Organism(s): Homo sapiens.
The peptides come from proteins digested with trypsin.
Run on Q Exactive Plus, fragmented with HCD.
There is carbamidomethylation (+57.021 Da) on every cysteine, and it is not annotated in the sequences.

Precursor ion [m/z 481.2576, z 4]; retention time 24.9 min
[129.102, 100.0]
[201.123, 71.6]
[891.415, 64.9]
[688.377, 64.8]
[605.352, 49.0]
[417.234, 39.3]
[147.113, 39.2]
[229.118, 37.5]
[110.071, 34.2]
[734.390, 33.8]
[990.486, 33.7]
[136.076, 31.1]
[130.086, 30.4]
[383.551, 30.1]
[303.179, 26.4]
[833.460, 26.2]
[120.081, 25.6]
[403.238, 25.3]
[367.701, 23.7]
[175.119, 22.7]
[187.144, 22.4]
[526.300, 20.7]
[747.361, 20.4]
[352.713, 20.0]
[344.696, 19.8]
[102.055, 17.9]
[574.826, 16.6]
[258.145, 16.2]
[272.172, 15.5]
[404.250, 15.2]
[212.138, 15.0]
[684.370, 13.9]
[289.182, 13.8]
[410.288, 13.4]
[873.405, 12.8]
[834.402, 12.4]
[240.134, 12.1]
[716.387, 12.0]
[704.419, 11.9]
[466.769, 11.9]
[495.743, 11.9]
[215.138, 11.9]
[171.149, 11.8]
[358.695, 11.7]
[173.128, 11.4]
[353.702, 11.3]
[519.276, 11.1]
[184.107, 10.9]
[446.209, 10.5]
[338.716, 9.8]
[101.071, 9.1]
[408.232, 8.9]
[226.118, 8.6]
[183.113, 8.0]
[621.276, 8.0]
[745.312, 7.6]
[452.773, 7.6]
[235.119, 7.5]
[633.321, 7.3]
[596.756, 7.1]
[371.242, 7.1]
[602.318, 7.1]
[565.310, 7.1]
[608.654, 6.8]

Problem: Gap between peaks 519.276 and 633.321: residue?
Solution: The distance between the peaks is 114.045, which fits the residue mass of asparagine (N), 114.043.

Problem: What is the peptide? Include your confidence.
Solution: VETLRPHVVGSGGNDKEK
Confidence: 99%

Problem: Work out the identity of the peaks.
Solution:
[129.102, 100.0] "y1-H2O"
[201.123, 71.6] "a2"
[891.415, 64.9] "y9"
[688.377, 64.8] "none"
[605.352, 49.0] "none"
[417.234, 39.3] "b7++"
[147.113, 39.2] "y1"
[229.118, 37.5] "b2"
[110.071, 34.2] "imm(H)"
[734.390, 33.8] "none"
[990.486, 33.7] "y10"
[136.076, 31.1] "none"
[130.086, 30.4] "y1-NH3"
[383.551, 30.1] "none"
[303.179, 26.4] "none"
[833.460, 26.2] "b7"
[120.081, 25.6] "none"
[403.238, 25.3] "none"
[367.701, 23.7] "none"
[175.119, 22.7] "none"
[187.144, 22.4] "none"
[526.300, 20.7] "none"
[747.361, 20.4] "y7"
[352.713, 20.0] "none"
[344.696, 19.8] "none"
[102.055, 17.9] "imm(E)"
[574.826, 16.6] "none"
[258.145, 16.2] "y2-H2O"
[272.172, 15.5] "none"
[404.250, 15.2] "y3"
[212.138, 15.0] "none"
[684.370, 13.9] "none"
[289.182, 13.8] "none"
[410.288, 13.4] "none"
[873.405, 12.8] "y9-H2O"
[834.402, 12.4] "none"
[240.134, 12.1] "none"
[716.387, 12.0] "none"
[704.419, 11.9] "none"
[466.769, 11.9] "b8++"
[495.743, 11.9] "y10++"
[215.138, 11.9] "none"
[171.149, 11.8] "none"
[358.695, 11.7] "none"
[173.128, 11.4] "none"
[353.702, 11.3] "none"
[519.276, 11.1] "y4"
[184.107, 10.9] "none"
[446.209, 10.5] "y9++"
[338.716, 9.8] "none"
[101.071, 9.1] "none"
[408.232, 8.9] "b7-H2O++"
[226.118, 8.6] "none"
[183.113, 8.0] "none"
[621.276, 8.0] "none"
[745.312, 7.6] "none"
[452.773, 7.6] "none"
[235.119, 7.5] "none"
[633.321, 7.3] "y5"
[596.756, 7.1] "none"
[371.242, 7.1] "internal TLR"
[602.318, 7.1] "none"
[565.310, 7.1] "none"
[608.654, 6.8] "none"